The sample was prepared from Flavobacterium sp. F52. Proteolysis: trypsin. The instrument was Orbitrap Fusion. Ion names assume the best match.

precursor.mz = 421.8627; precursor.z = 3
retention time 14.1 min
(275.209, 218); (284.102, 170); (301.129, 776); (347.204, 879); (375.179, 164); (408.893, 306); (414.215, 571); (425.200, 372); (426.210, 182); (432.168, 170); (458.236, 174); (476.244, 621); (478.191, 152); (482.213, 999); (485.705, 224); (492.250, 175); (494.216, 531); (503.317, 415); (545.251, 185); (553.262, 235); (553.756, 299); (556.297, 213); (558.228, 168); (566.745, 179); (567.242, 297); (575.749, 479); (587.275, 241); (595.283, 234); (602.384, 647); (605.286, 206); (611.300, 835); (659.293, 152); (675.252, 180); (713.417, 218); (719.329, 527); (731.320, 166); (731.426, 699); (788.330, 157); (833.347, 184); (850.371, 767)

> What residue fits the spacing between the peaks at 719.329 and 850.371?
That is a gap of 131.042, so it matches methionine (M) (residue mass 131.040).

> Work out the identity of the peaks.
347.204 y3
476.244 y4
605.286 y5
719.329 y6
850.371 y7
494.216 y8^2
575.749 y9^2
414.215 b3
545.251 b4
659.293 b5
788.330 b6
458.236 y4-H2O
587.275 y5-H2O
833.347 y7-NH3
566.745 y9-H2O^2
567.242 y9-NH3^2
485.705 b8-H2O^2
301.129 internal-YH
432.168 internal-YHM

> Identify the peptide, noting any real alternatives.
{"IYHMNEEATR": "99%"}

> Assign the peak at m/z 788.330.
The peak at m/z 788.330 is b6: the first 6 residues (IYHMNE), charge 1+.